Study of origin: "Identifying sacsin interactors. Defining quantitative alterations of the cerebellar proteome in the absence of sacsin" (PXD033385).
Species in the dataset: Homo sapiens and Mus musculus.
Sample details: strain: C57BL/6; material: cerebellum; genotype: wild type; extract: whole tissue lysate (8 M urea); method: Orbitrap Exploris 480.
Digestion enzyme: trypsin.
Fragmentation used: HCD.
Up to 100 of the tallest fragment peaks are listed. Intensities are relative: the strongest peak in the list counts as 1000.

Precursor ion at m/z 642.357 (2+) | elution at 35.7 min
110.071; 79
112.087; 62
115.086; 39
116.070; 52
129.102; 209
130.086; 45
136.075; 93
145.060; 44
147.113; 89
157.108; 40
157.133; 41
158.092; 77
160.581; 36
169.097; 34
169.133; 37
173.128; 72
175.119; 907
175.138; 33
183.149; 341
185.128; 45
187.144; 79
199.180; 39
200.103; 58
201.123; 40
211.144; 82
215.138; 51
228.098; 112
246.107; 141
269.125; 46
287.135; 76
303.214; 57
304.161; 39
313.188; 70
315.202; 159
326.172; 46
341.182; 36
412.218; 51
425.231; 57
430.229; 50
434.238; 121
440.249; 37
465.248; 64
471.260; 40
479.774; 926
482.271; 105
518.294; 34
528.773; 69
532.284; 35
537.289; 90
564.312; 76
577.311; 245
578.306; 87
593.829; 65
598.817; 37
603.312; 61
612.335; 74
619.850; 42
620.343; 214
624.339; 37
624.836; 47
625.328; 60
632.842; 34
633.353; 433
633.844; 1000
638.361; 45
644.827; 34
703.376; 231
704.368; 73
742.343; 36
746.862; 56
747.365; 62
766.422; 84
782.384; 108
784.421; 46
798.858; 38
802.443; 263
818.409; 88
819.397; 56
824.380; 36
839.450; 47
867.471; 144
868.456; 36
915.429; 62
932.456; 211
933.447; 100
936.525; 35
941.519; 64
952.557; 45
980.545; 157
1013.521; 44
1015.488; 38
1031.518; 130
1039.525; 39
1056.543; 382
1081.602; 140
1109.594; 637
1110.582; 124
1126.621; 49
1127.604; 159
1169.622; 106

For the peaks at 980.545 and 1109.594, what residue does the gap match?
The gap amounts to 129.049; the matching residue is glutamate (E) at residue mass 129.043.

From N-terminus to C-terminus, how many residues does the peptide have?
Residue count: 11.

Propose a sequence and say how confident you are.
PIDRVGQTIER - 99%

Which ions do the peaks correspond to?
633.844,precursor-NH3^2
479.774,y8^2
175.119,y1
1109.594,b10
633.353,precursor-H2O^2
1056.543,y9-NH3
183.149,a2
802.443,y7
703.376,y6
620.343,b6-H2O
980.545,b9
867.471,b8
1081.602,a10
434.238,b8^2
1169.622,y10-NH3
482.271,b4
537.289,y9^2
766.422,b7
211.144,b2
187.144,internal TI-CO
158.092,y1-NH3
287.135,y2-NH3
564.312,b5-NH3
528.773,y9-NH3^2
593.829,y10^2
941.519,y8-NH3
465.248,b4-NH3
112.087,imm R-NH3
425.231,b8-H2O^2
215.138,internal TI
326.172,b3
784.421,y7-H2O
952.557,a9
638.361,b6
471.260,y8-NH3^2
157.108,y1-H2O
304.161,y2
518.294,y4

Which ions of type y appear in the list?
y1, y2, y4, y6, y7, y8, y9 and y10.

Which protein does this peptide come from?
Heterogeneous nuclear ribonucleoprotein M (HNRNPM, P52272, Homo sapiens), residues 500 to 510 (not unique: other genes encoding it, 1).